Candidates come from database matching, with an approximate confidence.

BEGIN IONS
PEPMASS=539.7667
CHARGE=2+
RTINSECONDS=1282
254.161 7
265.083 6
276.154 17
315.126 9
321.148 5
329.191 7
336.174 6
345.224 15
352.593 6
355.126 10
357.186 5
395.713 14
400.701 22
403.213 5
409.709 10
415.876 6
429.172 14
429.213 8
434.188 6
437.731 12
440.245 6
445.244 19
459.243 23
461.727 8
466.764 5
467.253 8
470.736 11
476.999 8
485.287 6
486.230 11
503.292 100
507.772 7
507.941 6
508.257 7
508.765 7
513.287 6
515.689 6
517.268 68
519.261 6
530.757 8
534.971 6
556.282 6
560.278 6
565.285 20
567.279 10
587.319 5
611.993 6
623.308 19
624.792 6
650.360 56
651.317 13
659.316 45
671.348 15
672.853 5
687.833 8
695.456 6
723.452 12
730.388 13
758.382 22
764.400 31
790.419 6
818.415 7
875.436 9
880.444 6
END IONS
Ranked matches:
1) GEQNFGTGRL - 0.90
Chemical formula: C45H71N15O16
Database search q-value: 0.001
Protein: Seed biotin-containing protein SBP65 (LOC101504303, A0A1S2XET4)
Location: 168-177
Specificity: one end was not made by the enzyme
Stretches of unproven order: G1-Q3, G6-T7, G8-L10
Marked peaks: 345.22 y3, 503.29 y5, 650.36 y6, 764.40 y7, 315.13 b3, 429.17 b4, 485.29 y5-18, 875.44 y8-17, 437.73 y8-18^2, 530.76 p-18^2

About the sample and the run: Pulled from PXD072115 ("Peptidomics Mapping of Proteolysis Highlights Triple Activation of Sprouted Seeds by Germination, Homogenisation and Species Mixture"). Instrument of acquisition: timsTOF Pro.